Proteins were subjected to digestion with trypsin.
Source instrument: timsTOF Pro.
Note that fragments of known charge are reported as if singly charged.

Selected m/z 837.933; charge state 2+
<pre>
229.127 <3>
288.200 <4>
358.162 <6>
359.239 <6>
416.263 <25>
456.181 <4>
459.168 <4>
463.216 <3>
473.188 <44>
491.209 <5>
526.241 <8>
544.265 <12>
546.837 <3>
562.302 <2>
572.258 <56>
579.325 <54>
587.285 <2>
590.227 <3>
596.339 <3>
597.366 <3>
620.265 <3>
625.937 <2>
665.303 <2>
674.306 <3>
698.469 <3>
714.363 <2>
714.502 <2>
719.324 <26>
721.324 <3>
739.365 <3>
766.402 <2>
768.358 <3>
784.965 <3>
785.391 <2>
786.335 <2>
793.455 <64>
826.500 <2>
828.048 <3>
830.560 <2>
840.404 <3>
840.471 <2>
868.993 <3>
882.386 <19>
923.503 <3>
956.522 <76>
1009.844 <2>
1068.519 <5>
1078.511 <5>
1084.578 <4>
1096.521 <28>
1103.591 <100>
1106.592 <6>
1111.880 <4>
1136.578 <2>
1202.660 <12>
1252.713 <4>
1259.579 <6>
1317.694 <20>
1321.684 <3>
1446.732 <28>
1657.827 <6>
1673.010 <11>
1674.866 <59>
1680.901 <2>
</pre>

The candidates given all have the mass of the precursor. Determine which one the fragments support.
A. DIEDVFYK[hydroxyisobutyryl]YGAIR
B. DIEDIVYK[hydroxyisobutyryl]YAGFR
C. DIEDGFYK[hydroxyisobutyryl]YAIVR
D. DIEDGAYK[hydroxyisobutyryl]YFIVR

A
Count of matched b and y ions: 17 for A, 5 for B, 5 for C and 5 for D.

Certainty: highly likely, 90%
Explained peaks: 288.200 is y2, 359.239 is y3, 416.263 is y4, 579.325 is y5, 793.455 is y6, 956.522 is y7, 1103.591 is y8, 1202.660 is y9, 1317.694 is y10, 1446.732 is y11, 358.162 is b3, 473.188 is b4, 572.258 is b5, 719.324 is b6, 882.386 is b7, 1096.521 is b8, 1259.579 is b9, 562.302 is y5-NH3, 1078.511 is b8-H2O, 544.265 is a5